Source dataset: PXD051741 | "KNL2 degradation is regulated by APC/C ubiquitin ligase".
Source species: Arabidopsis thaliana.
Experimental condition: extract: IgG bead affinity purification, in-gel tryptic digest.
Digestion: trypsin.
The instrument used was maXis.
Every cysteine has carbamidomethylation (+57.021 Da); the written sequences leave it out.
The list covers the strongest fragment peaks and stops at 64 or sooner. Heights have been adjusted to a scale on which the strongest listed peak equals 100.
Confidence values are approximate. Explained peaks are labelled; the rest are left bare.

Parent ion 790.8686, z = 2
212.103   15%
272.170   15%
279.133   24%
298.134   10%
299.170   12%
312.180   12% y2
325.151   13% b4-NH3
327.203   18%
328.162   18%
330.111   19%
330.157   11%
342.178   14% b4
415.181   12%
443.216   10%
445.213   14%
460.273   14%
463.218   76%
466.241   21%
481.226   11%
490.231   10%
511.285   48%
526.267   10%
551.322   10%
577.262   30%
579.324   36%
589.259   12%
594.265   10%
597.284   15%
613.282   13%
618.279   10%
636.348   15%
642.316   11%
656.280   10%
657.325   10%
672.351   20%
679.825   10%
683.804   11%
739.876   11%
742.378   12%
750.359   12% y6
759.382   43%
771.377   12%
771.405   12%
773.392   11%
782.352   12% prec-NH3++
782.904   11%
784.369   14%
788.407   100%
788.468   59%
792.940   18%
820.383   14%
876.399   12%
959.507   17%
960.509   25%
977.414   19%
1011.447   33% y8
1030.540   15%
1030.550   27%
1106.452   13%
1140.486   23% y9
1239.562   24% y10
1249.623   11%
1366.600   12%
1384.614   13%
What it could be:
1) VNGAVETCFGSFHR (high, 90%)
Mods: only the fixed ones
Monoisotopic mass: 1579.7202 Da
Precursor error: +1.6 ppm
Bonds covered: 5 of 13
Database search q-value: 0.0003